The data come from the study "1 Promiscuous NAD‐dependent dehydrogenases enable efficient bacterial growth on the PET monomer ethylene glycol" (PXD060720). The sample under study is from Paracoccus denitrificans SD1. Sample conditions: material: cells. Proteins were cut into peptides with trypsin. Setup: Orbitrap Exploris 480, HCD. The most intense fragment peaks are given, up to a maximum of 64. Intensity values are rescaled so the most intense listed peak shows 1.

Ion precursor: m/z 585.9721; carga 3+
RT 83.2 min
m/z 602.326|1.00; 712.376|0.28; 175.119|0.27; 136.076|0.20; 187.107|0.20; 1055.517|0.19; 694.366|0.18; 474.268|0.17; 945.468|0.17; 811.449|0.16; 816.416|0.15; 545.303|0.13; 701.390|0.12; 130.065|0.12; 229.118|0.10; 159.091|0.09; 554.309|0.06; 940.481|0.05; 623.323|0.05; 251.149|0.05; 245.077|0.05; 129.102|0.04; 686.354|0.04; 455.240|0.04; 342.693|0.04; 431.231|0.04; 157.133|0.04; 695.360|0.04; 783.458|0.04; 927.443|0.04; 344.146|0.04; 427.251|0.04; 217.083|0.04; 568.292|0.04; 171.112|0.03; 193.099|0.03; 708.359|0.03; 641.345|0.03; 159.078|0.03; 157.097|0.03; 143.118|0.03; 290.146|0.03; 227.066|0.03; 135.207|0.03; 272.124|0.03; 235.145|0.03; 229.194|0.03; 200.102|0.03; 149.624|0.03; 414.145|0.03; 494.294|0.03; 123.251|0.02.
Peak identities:
- y1 +R, 175.119
- y2 +D, 290.146
- y4 +AL, 474.268
- y5 +A, 545.303
- y6 +G, 602.326
- y7 +V, 701.390
- y8 +D, 816.416
- y9 +E, 945.468
- b2 +LH, 251.149
- b4 +GF, 455.240
- b5 +V, 554.309
- b6 +S, 641.345
- b7 +A, 712.376
- b8 +V, 811.449
- b9 +E, 940.481
- b10 +D, 1055.517
- y7-NH3(2+), 342.693
- y9-H2O, 927.443
- b6-H2O, 623.323
- b7-H2O, 694.366
- VG-CO internal, 129.102
- AV-CO internal, 143.118
- VG internal, 157.097
- SA internal, 159.078
- AV internal, 171.112
- VS internal, 187.107
- GAA internal, 200.102
- ED-CO internal, 217.083
- ED-H2O internal, 227.066
- VE internal, 229.118
- ED internal, 245.077
- DVG internal, 272.124
- VED internal, 344.146
Candidate sequences: {"LHGFVSAVEDVGAALDR": 0.99}
Modifications: none
Theoretical neutral mass: 1754.8951 Da
Share of listed intensity explained: 81%
Protein match: DNA recombination protein RmuC homolog (Pden_4070, A1B9E2)
Location: 433-449
Order taken from the database: L1-H2, G3-F4, A14-L15